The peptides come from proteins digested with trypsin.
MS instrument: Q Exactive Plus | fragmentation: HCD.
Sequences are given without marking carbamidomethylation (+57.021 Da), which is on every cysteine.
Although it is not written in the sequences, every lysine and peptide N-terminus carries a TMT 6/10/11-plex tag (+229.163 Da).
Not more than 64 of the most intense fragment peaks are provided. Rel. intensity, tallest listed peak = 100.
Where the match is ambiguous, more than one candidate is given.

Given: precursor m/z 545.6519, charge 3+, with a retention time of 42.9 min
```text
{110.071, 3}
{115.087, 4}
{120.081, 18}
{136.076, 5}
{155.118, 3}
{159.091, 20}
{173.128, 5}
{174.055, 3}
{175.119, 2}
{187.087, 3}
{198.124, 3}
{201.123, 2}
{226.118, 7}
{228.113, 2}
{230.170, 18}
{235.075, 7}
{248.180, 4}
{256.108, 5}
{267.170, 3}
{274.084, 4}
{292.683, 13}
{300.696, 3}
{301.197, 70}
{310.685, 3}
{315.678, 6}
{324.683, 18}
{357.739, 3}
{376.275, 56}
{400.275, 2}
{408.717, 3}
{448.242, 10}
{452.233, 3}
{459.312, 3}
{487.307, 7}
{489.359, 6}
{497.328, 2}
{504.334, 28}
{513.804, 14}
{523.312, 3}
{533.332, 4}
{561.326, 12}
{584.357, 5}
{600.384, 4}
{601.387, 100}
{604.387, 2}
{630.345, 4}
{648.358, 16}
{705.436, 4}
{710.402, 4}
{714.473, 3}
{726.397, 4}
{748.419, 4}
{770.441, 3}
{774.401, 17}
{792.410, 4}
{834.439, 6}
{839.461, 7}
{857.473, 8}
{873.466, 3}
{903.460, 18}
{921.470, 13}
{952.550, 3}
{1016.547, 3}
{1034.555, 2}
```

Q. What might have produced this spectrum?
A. AM[Oxidation]ISWSLPQK
Confidence in the match: very high

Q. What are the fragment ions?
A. 159.09 Imm-W; 173.13 internal-IS-CO; 198.12 internal-PQ-CO; 201.12 internal-IS; 226.12 internal-PQ; 230.17 cleaved tag; 292.68 y3-NH3++; 301.20 y3++; 357.74 y4++; 376.28 y1; 448.24 b2; 487.31 y2-NH3; 497.33 b3-CH4SO; 504.33 y2; 533.33 a3; 561.33 b3; 584.36 y3-NH3; 601.39 y3; 630.35 b4-H2O; 648.36 b4; 714.47 y4; 770.44 b5-CH4SO; 834.44 b5; 857.47 b6-CH4SO; 903.46 b6-H2O; 921.47 b6; 1016.55 b7-H2O; 1034.56 b7

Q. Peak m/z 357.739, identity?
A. The ion y4++ gives the peak at m/z 357.739; it corresponds to the last 4 residues (LPQK), charge 2+.

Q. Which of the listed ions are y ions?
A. y1, y2, y3 and y4.

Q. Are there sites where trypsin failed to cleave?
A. Missed sites: 0.

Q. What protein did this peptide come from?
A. NADH-quinone oxidoreductase subunit B (nuoB, A0A6P1ZN19), residues 17 to 26.